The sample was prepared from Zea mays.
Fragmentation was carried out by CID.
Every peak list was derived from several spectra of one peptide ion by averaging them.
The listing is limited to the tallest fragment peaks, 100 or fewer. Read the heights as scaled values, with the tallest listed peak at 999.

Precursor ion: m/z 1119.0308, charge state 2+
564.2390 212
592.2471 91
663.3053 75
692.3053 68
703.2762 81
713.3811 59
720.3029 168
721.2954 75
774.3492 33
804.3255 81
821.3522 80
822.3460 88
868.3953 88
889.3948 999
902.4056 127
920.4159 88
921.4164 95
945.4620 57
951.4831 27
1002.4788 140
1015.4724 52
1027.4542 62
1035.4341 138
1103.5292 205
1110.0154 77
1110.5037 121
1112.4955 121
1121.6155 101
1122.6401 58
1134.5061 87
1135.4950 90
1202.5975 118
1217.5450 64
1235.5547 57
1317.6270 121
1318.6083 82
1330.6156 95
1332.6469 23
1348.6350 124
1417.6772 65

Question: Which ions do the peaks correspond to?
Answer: 564.2390 (y4) | 663.3053 (y5 +V) | 889.3948 (y7 +PE) | 1002.4788 (y8 +I) | 1103.5292 (y9 +T) | 1202.5975 (y10 +V) | 1317.6270 (y11 +D) | 592.2471 (b5) | 720.3029 (b6 +Q) | 821.3522 (b7 +T) | 920.4159 (b8 +V) | 1035.4341 (b9 +D) | 1134.5061 (b10 +V) | 1235.5547 (b11 +T) | 1348.6350 (b12 +I) | 703.2762 (b6-NH3) | 804.3255 (b7-NH3) | 902.4056 (b8-H2O) | 1217.5450 (b11-H2O) | 1330.6156 (b12-H2O) | 692.3053 (a6) | 1110.0154 (p-H2O^2) | 1110.5037 (p-NH3^2) | 721.2954 (b6 M+1) | 921.4164 (b8 M+1) | 1135.4950 (b10 M+1) | 1318.6083 (y11 M+1)

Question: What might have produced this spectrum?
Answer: ANYGWQTVDVTIPEVEEMR 99%

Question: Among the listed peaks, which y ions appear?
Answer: y4, y5, y7, y8, y9, y10 and y11.

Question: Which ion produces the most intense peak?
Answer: At m/z 889.3948 the ion is y7, which denotes the last 7 residues (PEVEEMR), charge 1+.

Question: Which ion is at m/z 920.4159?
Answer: For m/z 920.4159, the assignment is b8: the first 8 residues (ANYGWQTV), charge 1+.